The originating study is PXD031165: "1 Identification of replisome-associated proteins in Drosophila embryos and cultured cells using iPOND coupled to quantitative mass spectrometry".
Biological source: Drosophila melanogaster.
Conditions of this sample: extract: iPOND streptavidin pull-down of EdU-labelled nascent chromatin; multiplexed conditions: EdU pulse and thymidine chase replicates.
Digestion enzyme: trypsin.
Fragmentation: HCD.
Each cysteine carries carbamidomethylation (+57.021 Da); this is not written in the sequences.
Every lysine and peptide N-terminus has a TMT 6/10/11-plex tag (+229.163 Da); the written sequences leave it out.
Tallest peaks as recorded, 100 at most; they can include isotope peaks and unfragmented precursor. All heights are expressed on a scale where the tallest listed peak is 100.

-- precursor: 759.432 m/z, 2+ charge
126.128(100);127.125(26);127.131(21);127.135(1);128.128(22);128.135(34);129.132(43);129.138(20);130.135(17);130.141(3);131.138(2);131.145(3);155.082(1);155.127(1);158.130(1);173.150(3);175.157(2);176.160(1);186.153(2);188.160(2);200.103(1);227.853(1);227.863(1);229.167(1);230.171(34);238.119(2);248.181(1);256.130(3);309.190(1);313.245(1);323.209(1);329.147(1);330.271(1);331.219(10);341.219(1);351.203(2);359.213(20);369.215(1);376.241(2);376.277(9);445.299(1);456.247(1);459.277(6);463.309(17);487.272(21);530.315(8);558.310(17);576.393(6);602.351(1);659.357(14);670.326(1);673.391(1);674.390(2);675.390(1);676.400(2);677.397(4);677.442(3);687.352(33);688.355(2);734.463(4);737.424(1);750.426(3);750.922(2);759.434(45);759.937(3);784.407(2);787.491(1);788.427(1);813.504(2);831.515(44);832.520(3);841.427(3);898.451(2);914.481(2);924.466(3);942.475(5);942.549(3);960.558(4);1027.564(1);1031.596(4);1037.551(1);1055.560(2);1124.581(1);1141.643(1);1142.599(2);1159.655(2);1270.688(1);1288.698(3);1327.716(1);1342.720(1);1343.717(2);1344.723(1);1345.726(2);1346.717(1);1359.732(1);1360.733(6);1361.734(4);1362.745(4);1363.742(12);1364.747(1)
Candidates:
#1 EQAEPGTISK - 99%
PTMs: only the fixed ones; Calculated mass: 1516.8503 Da; Intensity explained: 89%; Backbone bonds with an ion: 9 of 9; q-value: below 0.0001; Species: Drosophila melanogaster; Neutral mass: 1516.849 Da; Residues whose order the peaks leave open: none
Fragment assignments: 126.13 (reporter); 127.13 (reporter); 127.13 (reporter); 127.14 (reporter); 128.13 (reporter); 128.14 (reporter); 129.13 (reporter); 129.14 (reporter); 130.14 (reporter); 130.14 (reporter); 131.14 (reporter); 131.15 (reporter); 155.08 (int PG); 200.10 (int QA); 230.17 (tag ion); 238.12 (int PGT-H2O); 256.13 (int PGT); 329.15 (int QAE); 331.22 (a1); 359.21 (b1); 369.22 (int PGTI); 376.28 (y1); 445.30 (y2-H2O); 456.25 (int PGTIS); 459.28 (a2); 463.31 (y2); 487.27 (b2); 530.32 (a3); 558.31 (b3); 576.39 (y3); 659.36 (a4); 670.33 (b4-NH3); 677.44 (y4); 687.35 (b4); 688.36 (b4 isotope); 734.46 (y5); 750.43 (parent-H2O++); 750.92 (parent-H2O++ isotope); 759.43 (parent++); 759.94 (parent++ isotope); 784.41 (b5); 813.50 (y6-H2O); 831.52 (y6); 832.52 (y6 isotope); 841.43 (b6); 914.48 (a7); 924.47 (b7-H2O); 942.48 (b7); 942.55 (y7-H2O); 960.56 (y7); 1027.56 (a8); 1031.60 (y8); 1037.55 (b8-H2O); 1055.56 (b8); 1124.58 (b9-H2O); 1141.64 (y9-H2O); 1142.60 (b9); 1159.66 (y9)